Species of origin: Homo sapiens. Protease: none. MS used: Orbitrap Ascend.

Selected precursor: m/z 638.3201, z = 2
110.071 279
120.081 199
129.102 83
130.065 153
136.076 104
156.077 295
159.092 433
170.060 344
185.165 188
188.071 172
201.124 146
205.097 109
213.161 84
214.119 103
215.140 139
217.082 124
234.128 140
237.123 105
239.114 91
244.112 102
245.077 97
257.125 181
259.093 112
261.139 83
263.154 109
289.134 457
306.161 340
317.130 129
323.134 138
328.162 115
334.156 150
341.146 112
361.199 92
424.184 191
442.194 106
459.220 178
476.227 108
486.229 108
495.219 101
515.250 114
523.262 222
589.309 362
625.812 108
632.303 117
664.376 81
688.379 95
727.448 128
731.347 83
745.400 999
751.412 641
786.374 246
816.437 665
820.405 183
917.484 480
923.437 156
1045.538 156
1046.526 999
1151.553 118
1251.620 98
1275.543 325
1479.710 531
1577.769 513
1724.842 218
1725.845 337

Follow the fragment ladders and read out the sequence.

The 2+ precursor ion, m/z 638.3201, has neutral mass 1274.626 Da.

Here is the y series, read from the C-terminus and starting from water plus a proton (19.018):
y1 205.097: +186.079 = W
y2 361.199: +156.102 = R
y3 476.227: +115.028 = D
y4 589.309: +113.082 = L/I
y5 688.379: +99.070 = V
y6 745.400: +57.021 = G
y7 816.437: +71.037 = A
y8 917.484: +101.047 = T
y9 1045.538: +128.054 = Q
From the last y ion up to MH+: 230.09 = maybe E + T, or M + V; order not shown

Reading, N- to C-terminus: (230.09 Da)QTAGVLDRW (unresolved stretches are given as masses). Leu and Ile weigh the same, so both are written L.

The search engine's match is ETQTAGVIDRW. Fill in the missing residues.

ET accounts for the 230.09 gap (calc. 230.090).
The whole peptide comes to 1274.626 Da, against 1274.626 measured.

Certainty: 0.99
Assignments: y1 at 205.097 | y2 at 361.199 | y3 at 476.227 | y4 at 589.309 | y5 at 688.379 | y6 at 745.400 | y7 at 816.437 | y8 at 917.484 | y9 at 1045.538 | b3-H2O at 341.146 | b4-H2O at 442.194 | Imm-W at 159.092